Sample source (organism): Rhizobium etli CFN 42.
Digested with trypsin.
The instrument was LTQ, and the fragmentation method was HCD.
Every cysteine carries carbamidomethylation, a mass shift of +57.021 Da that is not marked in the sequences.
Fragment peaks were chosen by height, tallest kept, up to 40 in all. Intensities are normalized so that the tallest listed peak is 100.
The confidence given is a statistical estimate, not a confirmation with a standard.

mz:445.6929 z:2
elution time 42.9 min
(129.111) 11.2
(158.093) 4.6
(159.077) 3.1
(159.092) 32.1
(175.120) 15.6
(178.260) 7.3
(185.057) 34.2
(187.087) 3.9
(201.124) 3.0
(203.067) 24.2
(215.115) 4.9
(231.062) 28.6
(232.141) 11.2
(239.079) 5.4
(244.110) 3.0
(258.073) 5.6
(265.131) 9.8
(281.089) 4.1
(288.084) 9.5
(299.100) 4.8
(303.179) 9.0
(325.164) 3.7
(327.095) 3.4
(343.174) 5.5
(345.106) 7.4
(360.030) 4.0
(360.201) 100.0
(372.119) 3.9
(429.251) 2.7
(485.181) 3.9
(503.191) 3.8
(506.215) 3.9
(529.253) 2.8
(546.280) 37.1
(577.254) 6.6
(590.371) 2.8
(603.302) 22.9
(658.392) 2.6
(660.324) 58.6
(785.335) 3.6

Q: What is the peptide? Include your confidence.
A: DDGGWGAGR
How sure: 0.99
Alternative assignments: none

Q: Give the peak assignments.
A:
y1 175.120
y2 232.141
y3 303.179
y4 360.201
y5 546.280
y6 603.302
y7 660.324
b2 231.062
b3 288.084
b4 345.106
y1-NH3 158.093
y2-NH3 215.115
y4-NH3 343.174
y5-NH3 529.253
y5-NH3++ 265.131
b4-H2O 327.095
a2 203.067
int(GW) 244.110
imm W 159.092